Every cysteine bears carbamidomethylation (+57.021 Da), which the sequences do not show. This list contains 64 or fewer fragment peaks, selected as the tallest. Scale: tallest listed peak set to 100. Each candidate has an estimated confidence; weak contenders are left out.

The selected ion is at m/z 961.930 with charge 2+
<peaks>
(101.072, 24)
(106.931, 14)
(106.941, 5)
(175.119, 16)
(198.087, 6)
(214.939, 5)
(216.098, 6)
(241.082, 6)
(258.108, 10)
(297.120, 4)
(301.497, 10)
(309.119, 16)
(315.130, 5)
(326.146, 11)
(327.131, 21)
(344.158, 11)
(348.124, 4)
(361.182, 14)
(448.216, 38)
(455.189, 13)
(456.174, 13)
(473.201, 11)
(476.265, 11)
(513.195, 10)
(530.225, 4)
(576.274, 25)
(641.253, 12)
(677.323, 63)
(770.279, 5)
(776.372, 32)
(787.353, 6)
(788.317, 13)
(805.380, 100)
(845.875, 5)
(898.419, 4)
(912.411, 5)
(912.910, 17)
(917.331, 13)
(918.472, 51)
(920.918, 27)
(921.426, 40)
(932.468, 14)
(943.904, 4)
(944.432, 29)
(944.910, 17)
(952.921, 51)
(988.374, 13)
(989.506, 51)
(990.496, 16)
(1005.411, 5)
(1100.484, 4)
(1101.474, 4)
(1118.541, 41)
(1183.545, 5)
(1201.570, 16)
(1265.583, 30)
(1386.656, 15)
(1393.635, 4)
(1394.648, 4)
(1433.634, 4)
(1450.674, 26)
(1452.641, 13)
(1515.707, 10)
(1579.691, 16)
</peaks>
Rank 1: QSQEGQM[Oxidation]EAIQTQSGER, high, 99%
Mods: oxidation on M7 | Elemental formula: C74H123N25O33S | Bond coverage: 14 of 16 | Taxon: Gallus gallus | Precursor neutral mass: 1921.845 Da
Identified fragments:
mz,ion
101.072,a1
175.119,y1
198.087,b2-H2O
216.098,b2
258.108,internal QE
297.120,internal QEG-H2O
315.130,internal QEG
326.146,b3-H2O
327.131,b3-NH3
344.158,b3
348.124,internal M[Oxidation]EA
361.182,y3
448.216,y4
455.189,b4-H2O
456.174,b4-NH3
473.201,b4
513.195,b5-NH3
530.225,b5
576.274,y5
641.253,b6-NH3
677.323,y6
805.380,y7
845.875,y15-NH3²⁺
917.331,b8-NH3
918.472,y8
952.921,p-H2O²⁺
988.374,b9-NH3
989.506,y9
1005.411,b9
1100.484,b10-H2O
1101.474,b10-NH3
1118.541,y10
1265.583,y11
1386.656,y13-CH4SO
1393.635,y12
1394.648,y12 isotope
1433.634,y13-NH3
1450.674,y13
1515.707,y14-CH4SO
1579.691,y14

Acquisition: The sample: organism: Gallus gallus; fraction: high-pH fraction 7. The sample was digested using trypsin. The measurements used Q Exactive as the mass spectrometer and HCD for fragmentation.